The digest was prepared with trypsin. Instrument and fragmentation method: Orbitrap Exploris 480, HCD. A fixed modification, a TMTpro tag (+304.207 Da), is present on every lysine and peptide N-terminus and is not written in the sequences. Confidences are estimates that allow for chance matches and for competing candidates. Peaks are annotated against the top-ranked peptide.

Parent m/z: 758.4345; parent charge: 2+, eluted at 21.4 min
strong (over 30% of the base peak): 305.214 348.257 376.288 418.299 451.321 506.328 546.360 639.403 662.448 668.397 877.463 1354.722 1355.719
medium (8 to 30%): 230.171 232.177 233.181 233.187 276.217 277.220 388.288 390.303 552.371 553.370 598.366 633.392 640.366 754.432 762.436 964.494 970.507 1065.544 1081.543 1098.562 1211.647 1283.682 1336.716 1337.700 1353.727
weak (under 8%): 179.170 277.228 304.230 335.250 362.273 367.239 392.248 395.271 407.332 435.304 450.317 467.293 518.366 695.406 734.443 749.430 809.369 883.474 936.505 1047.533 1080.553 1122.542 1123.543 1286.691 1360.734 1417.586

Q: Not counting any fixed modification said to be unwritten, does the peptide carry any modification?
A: No modifications to list.

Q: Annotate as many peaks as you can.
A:
451.32,y1 +K
552.37,y2 +T
639.40,y3 +S
754.43,y4 +D
883.47,y5 +E
970.51,y6 +S
1098.56,y7 +Q
418.30,b1 +L
546.36,b2 +Q
633.39,b3 +S
762.44,b4 +E
877.46,b5 +D
964.49,b6 +S
1065.54,b7 +T
1080.55,y7-H2O
1081.54,y7-NH3
1047.53,b7-H2O
390.30,a1
518.37,a2
734.44,a4
936.51,a6
749.43,p-H2O^2
305.21,tag ion

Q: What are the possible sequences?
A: LQSEDSTK
How sure: 99%
Lower-ranked matches: none in contention

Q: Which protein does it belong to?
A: Tyrosine-protein kinase BAZ1B (Baz1b, Q9Z277), residues 1122 to 1129.

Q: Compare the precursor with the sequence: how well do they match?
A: The computed m/z is 758.4291; the error is therefore +7.1 ppm.

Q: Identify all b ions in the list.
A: b1, b2, b3, b4, b5, b6 and b7.

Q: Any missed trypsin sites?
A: Zero missed sites.